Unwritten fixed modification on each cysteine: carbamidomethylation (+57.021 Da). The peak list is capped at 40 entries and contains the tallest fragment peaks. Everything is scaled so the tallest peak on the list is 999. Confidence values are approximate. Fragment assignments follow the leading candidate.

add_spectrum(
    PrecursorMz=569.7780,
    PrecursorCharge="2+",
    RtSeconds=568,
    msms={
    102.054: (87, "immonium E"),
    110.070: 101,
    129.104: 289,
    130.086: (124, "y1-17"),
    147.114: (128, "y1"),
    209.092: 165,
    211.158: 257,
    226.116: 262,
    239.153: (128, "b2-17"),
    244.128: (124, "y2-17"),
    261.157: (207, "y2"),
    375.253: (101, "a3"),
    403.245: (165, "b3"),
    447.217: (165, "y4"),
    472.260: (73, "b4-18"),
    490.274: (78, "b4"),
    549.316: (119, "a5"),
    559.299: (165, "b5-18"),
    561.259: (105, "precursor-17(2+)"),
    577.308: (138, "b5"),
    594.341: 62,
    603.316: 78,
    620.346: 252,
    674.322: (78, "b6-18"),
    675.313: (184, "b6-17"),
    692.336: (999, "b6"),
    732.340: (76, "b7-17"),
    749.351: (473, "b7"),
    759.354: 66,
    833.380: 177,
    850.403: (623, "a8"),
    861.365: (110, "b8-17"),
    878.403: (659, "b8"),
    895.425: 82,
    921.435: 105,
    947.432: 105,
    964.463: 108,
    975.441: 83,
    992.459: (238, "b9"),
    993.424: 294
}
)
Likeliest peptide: RVFSSDGENK (99%)
Modified residues: none; Molecular formula: C47H75N15O18; Calculated mass: 1137.5415 Da; Share of listed intensity explained: 68%; Bond coverage: 7 of 9; From protein: UPAR/Ly6 domain-containing protein (LOC103348989, A0A5F9D6H5); Residues: 52-61; Taxon: Oryctolagus cuniculus; Neutral mass: 1137.541 Da; Order taken from the database: R1-F3

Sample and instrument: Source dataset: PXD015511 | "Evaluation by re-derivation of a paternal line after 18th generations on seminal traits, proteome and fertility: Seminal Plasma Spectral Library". The sample was sourced from Oryctolagus cuniculus. Recorded for this sample: strain: paternal line R; material: seminal plasma; extract: 1D SDS-PAGE gel slices, in-gel trypsin digest. The protease used was trypsin. Instrument of acquisition: TripleTOF 5600.